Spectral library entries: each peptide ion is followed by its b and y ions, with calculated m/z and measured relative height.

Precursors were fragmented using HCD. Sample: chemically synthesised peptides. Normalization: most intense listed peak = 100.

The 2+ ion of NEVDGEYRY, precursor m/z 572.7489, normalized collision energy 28
```text
m/z 182.081: 1 y1
m/z 244.093: 63 b2
m/z 338.182: 4 y2
m/z 343.161: 20 b3
m/z 451.206: 1 y7 2+
m/z 458.188: 2 b4
m/z 501.246: 18 y3
m/z 630.288: 4 y4
m/z 687.310: 43 y5
m/z 802.337: 100 y6
m/z 901.405: 85 y7
m/z 1030.448: 3 y8
```

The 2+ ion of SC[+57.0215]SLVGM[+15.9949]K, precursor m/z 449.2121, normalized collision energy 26
```text
m/z 147.113: 6 y1
m/z 248.070: 51 b2
m/z 294.148: 5 y2
m/z 335.102: 11 b3
m/z 351.170: 35 y3
m/z 405.696: 15 y7 2+
m/z 448.186: 6 b4
m/z 450.238: 30 y4
m/z 547.254: 2 b5
m/z 563.322: 20 y5
m/z 650.354: 100 y6
m/z 810.385: 3 y7
```

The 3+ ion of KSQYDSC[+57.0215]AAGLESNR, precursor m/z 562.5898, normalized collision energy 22
```text
m/z 253.122: 2 y4 2+
m/z 289.162: 4 y2
m/z 309.664: 11 y5 2+
m/z 338.175: 9 y6 2+
m/z 344.193: 2 b3
m/z 355.161: 2 b6 2+
m/z 373.693: 21 y7 2+
m/z 376.194: 30 y3
m/z 409.212: 4 y8 2+
m/z 435.177: 6 b7 2+
m/z 470.695: 28 b8 2+
m/z 489.227: 5 y9 2+
m/z 505.237: 83 y4
m/z 506.214: 32 b9 2+
m/z 507.256: 4 b4
m/z 534.724: 26 b10 2+
m/z 591.266: 15 b11 2+
m/z 618.321: 25 y5
m/z 622.283: 5 b5
m/z 655.788: 6 b12 2+
m/z 675.342: 100 y6
m/z 699.304: 2 b13 2+
m/z 709.315: 5 b6
m/z 746.379: 40 y7
m/z 779.334: 3 y14 2+
m/z 817.416: 11 y8
m/z 869.346: 15 b7
m/z 940.383: 40 b8
m/z 1011.420: 18 b9
m/z 1068.442: 29 b10
m/z 1181.526: 2 b11
```

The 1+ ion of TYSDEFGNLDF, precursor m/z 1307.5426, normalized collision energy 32
```text
m/z 166.086: 10 y1
m/z 265.118: 100 b2
m/z 281.113: 20 y2
m/z 352.150: 32 b3
m/z 467.177: 86 b4
m/z 596.220: 71 b5
m/z 712.330: 8 y6
m/z 743.288: 22 b6
m/z 800.310: 24 b7
m/z 914.353: 15 b8
m/z 1027.437: 25 b9
```

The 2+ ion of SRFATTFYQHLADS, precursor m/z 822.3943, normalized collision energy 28
```text
m/z 221.077: 10 y2
m/z 244.140: 5 b2
m/z 391.209: 2 b3
m/z 405.198: 5 y4
m/z 406.208: 2 b7 2+
m/z 462.246: 5 b4
m/z 487.740: 4 b8 2+
m/z 542.257: 27 y5
m/z 551.769: 4 b9 2+
m/z 563.294: 6 b5
m/z 620.299: 100 b10 2+
m/z 664.341: 6 b6
m/z 670.315: 4 y6
m/z 676.841: 69 b11 2+
m/z 712.359: 52 b12 2+
m/z 769.873: 67 b13 2+
m/z 778.878: 2 y13 2+
m/z 811.410: 16 b7
m/z 833.379: 4 y7
m/z 974.473: 17 b8
m/z 980.447: 2 y8
m/z 1081.495: 1 y9
m/z 1102.532: 63 b9
m/z 1182.543: 1 y10
m/z 1239.591: 10 b10
```

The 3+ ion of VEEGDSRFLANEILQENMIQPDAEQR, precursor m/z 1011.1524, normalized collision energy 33
```text
m/z 175.119: 21 y1
m/z 229.118: 19 b2
m/z 303.178: 33 y2
m/z 358.161: 5 b3
m/z 432.220: 8 y3
m/z 503.257: 65 y4
m/z 530.209: 3 b5
m/z 609.791: 4 b11 2+
m/z 618.284: 11 y5
m/z 665.806: 3 y11 2+
m/z 674.312: 16 b12 2+
m/z 715.337: 100 y6
m/z 730.854: 4 b13 2+
m/z 773.342: 6 b7
m/z 787.396: 4 b14 2+
m/z 843.396: 39 y7
m/z 915.947: 4 b16 2+
m/z 920.411: 4 b8
m/z 956.480: 38 y8
m/z 1033.495: 10 b9
m/z 1087.520: 13 y9
m/z 1104.532: 13 b10
m/z 1201.563: 20 y10
m/z 1218.575: 9 b11
m/z 1330.606: 12 y11
m/z 1347.618: 31 b12
m/z 1458.664: 7 y12
m/z 1460.702: 13 b13
m/z 1571.748: 5 y13
m/z 1573.786: 13 b14
```

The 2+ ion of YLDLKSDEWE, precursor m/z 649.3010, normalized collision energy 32
```text
m/z 148.060: 94 y1
m/z 277.155: 41 b2
m/z 334.140: 31 y2
m/z 392.182: 71 b3
m/z 505.266: 11 b4
m/z 511.227: 7 y8 2+
m/z 575.774: 6 b9 2+
m/z 720.393: 6 b6
m/z 793.336: 37 y6
m/z 835.420: 15 b7
m/z 906.420: 31 y7
m/z 964.462: 70 b8
m/z 1021.447: 100 y8
m/z 1134.531: 8 y9
m/z 1150.542: 7 b9
```